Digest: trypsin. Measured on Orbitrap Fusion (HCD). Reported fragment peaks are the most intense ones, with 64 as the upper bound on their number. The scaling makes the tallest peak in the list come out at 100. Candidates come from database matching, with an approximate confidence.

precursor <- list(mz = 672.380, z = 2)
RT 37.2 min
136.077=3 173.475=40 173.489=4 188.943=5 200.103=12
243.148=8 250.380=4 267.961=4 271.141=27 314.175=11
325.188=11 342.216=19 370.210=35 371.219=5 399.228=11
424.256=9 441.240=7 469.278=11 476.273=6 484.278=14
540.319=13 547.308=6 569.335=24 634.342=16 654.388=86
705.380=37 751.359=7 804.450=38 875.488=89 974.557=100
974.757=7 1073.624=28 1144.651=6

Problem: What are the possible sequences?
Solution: AGAAVVAVASASELK
Reliability: confident, 99%

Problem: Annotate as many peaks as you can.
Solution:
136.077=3 [unknown] 173.475=40 [unknown] 173.489=4 [unknown] 188.943=5 [unknown] 200.103=12 [b3]
243.148=8 [a4] 250.380=4 [unknown] 267.961=4 [unknown] 271.141=27 [b4] 314.175=11 [unknown]
325.188=11 [unknown] 342.216=19 [a5] 370.210=35 [b5] 371.219=5 [unknown] 399.228=11 [unknown]
424.256=9 [unknown] 441.240=7 [unknown] 469.278=11 [b6] 476.273=6 [y4] 484.278=14 [unknown]
540.319=13 [b7] 547.308=6 [y5] 569.335=24 [unknown] 634.342=16 [y6] 654.388=86 [unknown]
705.380=37 [y7] 751.359=7 [unknown] 804.450=38 [y8] 875.488=89 [y9] 974.557=100 [y10]
974.757=7 [unknown] 1073.624=28 [y11] 1144.651=6 [y12]

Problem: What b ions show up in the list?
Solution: b3, b4, b5, b6 and b7.

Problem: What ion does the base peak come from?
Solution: The peak at m/z 974.557 is the ion y10, which here means the last 10 residues (VAVASASELK), charge 1+.